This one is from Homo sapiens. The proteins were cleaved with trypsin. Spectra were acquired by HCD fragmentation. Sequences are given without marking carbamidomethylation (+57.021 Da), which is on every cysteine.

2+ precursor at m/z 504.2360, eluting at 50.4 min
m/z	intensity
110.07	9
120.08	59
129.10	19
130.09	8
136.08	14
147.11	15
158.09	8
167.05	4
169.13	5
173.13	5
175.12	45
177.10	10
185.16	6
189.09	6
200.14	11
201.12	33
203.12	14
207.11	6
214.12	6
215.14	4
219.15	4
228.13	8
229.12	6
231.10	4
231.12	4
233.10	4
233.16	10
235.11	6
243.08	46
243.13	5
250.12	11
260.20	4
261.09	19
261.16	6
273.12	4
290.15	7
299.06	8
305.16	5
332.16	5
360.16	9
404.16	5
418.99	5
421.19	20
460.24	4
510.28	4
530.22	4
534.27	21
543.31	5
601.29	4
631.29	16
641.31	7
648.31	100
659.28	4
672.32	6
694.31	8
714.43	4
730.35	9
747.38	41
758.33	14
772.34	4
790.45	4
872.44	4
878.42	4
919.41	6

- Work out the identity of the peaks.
  175.12 y1 +R
290.15 y2 +D
421.19 y3 +M
534.27 y4 +L
648.31 y5 +N
747.38 y6 +V
878.42 y7 +M
261.09 b2 +[Acetyl]-SM
360.16 b3 +V
158.09 y1-NH3
273.12 y2-NH3
404.16 y3-NH3
631.29 y5-NH3
730.35 y6-NH3
243.08 b2-H2O
233.10 a2
332.16 a3
200.14 int NL-CO
203.12 int MV-CO
214.12 int VN
228.13 int NL
231.12 int MV

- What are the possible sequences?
  [Acetyl]-SMVNLMDR (0.99)